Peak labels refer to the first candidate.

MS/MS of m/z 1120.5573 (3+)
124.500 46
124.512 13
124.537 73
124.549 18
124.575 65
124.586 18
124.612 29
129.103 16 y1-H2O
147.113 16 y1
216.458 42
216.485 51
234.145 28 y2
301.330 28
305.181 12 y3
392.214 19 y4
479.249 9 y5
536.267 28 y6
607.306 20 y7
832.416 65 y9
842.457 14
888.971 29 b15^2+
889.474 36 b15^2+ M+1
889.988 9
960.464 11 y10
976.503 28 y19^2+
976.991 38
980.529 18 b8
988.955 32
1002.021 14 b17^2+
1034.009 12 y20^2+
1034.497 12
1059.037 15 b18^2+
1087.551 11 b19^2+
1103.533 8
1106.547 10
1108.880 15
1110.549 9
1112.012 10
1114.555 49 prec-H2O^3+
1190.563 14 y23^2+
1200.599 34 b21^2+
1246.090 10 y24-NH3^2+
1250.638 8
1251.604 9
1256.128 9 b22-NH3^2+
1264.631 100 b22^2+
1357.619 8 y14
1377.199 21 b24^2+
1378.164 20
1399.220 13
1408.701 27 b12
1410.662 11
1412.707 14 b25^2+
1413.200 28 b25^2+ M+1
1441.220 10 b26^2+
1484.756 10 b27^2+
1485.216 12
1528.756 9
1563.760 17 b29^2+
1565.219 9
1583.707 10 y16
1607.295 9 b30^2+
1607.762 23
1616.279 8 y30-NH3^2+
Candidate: (-17.03)-QRLQVMIQPSEDIVRPENGPEQPQAGSSASK, 0.99
Modified residues: cyclisation to pyroglutamate on the N-terminus | Chemical formula: C141H231N43O50S | Intensity explained: 54% | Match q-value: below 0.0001 | Source protein: Sodium- and chloride-dependent GABA transporter 1 (Slc6a1, P31648) | Location: 565-595 | Neutral mass: 3358.650 Da | Residues whose order the peaks leave open: Q1-Q8, P9-E11, I13-R15, P16-E17, P20-E21, P23-Q24

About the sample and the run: organism=Mus musculus. Proteolysis was carried out with trypsin. Instrument and fragmentation method: Q Exactive HF, HCD.